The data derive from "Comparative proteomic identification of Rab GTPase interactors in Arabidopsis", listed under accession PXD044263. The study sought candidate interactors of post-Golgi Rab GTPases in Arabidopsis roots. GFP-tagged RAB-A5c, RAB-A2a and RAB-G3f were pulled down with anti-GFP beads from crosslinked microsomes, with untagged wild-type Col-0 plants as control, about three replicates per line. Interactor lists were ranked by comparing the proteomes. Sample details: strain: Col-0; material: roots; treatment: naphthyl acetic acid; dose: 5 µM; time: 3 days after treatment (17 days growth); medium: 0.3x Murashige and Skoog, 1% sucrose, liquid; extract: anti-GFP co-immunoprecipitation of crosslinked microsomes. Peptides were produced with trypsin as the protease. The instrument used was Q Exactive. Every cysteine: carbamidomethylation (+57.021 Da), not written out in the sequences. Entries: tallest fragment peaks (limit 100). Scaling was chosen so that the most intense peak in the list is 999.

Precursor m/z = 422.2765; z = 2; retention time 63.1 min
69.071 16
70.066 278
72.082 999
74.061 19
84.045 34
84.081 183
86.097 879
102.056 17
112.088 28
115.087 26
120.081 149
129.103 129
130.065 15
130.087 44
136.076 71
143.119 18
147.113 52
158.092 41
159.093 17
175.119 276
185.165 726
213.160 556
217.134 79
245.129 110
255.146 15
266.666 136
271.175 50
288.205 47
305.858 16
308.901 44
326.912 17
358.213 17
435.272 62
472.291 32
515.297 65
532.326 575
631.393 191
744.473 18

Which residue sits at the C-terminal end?
R (arginine).

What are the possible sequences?
VLVPFLR
Assignment confidence: 99%

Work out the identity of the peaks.
70.066 immonium P; 72.082 immonium V; 86.097 immonium L/I; 112.088 immonium R-NH3; 120.081 immonium F; 158.092 y1-NH3; 175.119 y1; 185.165 a2; 213.160 b2; 217.134 internal PF-CO; 245.129 internal PF; 266.666 y4 2+; 271.175 y2-NH3; 288.205 y2; 358.213 internal PFL; 435.272 y3; 515.297 y4-NH3; 532.326 y4; 631.393 y5; 744.473 y6